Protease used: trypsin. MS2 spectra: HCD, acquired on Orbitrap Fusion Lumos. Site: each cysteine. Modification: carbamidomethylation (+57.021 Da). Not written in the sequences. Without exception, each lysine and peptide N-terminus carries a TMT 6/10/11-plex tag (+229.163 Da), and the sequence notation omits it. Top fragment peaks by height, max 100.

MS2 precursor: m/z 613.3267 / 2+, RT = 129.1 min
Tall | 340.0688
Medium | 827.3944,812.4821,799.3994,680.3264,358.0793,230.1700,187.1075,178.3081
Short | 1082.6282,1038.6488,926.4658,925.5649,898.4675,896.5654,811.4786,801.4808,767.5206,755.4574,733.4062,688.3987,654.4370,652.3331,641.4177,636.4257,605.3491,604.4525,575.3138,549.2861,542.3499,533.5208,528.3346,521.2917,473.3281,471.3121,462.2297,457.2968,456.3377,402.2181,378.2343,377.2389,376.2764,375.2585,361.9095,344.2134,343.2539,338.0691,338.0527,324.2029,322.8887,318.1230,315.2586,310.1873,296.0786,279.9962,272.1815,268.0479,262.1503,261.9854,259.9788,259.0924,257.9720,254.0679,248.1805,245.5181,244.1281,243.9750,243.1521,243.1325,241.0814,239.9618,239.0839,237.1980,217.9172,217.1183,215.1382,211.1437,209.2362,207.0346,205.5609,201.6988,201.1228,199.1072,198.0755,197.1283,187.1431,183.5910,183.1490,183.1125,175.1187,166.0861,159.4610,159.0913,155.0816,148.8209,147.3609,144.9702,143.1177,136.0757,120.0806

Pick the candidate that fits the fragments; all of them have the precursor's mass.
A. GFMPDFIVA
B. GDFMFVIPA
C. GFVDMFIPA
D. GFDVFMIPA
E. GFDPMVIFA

Choice B, GDFMFVIPA. Compare the matched b and y ions: 0 for A, 6 for B, 2 for C, 3 for D and 1 for E.

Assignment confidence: 0.98
Annotation: b5 827.3944, b4 680.3264, y2 187.1075, intact tag 230.1700, a5 799.3994, b3 549.2861, b6 926.4658, b2 402.2181, imm(F) 120.0806, a6 898.4675, a3 521.2917, a4 652.3331